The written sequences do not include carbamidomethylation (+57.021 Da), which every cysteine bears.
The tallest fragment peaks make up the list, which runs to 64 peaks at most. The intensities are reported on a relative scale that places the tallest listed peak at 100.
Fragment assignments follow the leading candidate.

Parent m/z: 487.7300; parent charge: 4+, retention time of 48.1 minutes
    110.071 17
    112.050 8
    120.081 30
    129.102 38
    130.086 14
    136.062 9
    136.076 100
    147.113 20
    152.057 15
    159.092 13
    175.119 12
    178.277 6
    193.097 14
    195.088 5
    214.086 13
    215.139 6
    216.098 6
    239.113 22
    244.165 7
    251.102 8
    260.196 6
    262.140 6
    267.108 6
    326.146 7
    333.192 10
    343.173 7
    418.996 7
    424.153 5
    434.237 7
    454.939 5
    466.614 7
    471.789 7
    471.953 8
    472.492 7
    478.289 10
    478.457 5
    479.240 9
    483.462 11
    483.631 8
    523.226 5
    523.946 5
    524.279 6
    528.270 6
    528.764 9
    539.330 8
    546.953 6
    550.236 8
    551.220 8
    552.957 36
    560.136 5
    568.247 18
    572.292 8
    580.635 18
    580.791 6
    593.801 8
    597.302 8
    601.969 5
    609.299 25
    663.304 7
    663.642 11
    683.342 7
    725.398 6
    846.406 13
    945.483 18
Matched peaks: imm H = 110.071, y1-H2O = 129.102, y1-NH3 = 130.086, imm Y = 136.076, y1 = 147.113, imm W = 159.092, internal-SQ = 216.098, b2 = 239.113, b3 = 326.146, y2 = 333.192, y3 = 434.237, y8-H2O²⁺ = 528.270, y8-NH3²⁺ = 528.764, b6-H2O = 550.236, b6-NH3 = 551.220, b6 = 568.247, y9²⁺ = 580.791, y4 = 597.302, y10²⁺ = 609.299, y5 = 725.398, y7 = 945.483
Proposed peptide: THSQGGYGSQGYKYTWK
Probability: 0.99
Runners-up: none close
Mods: none | Elemental formula: C88H122N24O27 | Theoretical neutral mass: 1946.8911 Da | Error: -0.1 ppm | Bonds covered: 11 of 16 | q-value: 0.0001 | Taxon: Mus musculus | Precursor neutral mass: 1946.891 Da | Residues whose order the peaks leave open: T1-H2, Q4-G6, S9-Q10, G11-Y12

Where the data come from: The sample material stems from Mus musculus. Proteins were proteolysed with trypsin. Instrument: LTQ Orbitrap (fragmentation by HCD).